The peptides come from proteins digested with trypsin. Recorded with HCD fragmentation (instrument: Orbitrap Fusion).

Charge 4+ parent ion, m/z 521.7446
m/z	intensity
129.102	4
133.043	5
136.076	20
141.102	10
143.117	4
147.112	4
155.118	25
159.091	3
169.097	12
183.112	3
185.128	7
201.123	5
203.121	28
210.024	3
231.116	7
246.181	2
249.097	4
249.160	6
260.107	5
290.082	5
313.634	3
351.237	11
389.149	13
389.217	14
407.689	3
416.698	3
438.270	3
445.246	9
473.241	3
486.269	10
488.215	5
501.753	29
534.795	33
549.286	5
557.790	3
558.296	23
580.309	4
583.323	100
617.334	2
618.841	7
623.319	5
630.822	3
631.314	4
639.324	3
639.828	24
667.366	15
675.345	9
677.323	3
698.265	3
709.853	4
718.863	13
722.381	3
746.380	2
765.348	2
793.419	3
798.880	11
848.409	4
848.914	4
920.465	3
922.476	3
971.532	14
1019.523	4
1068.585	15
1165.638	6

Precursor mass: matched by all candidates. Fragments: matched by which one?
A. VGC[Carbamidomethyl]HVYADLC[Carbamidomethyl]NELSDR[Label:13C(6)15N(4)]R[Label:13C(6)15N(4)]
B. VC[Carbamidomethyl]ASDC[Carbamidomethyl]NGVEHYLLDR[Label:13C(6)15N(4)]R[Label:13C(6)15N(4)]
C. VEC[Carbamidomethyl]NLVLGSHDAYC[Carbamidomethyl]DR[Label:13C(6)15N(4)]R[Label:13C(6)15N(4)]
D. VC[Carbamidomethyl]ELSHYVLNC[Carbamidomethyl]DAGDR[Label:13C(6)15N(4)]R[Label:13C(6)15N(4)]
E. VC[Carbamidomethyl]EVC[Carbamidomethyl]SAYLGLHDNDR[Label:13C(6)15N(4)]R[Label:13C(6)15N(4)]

Candidate E, VC[Carbamidomethyl]EVC[Carbamidomethyl]SAYLGLHDNDR[Label:13C(6)15N(4)]R[Label:13C(6)15N(4)]. Count of matched b and y ions: 2 for A, 3 for B, 5 for C, 5 for D and 15 for E.

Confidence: 0.99
Assignments: 185.128 y1; 351.237 y2; 580.309 y4; 416.698 y6²⁺; 473.241 y7²⁺; 501.753 y8²⁺; 558.296 y9²⁺; 639.828 y10²⁺; 675.345 y11²⁺; 718.863 y12²⁺; 798.880 y13²⁺; 848.409 y14²⁺; 260.107 b2; 389.149 b3; 488.215 b4; 677.323 y5-H2O; 407.689 y6-H2O²⁺; 549.286 y9-H2O²⁺; 630.822 y10-H2O²⁺; 631.314 y10-NH3²⁺; 709.853 y12-H2O²⁺; 133.043 imm. C(cam); 136.076 imm. Y; 848.914 y14²⁺+i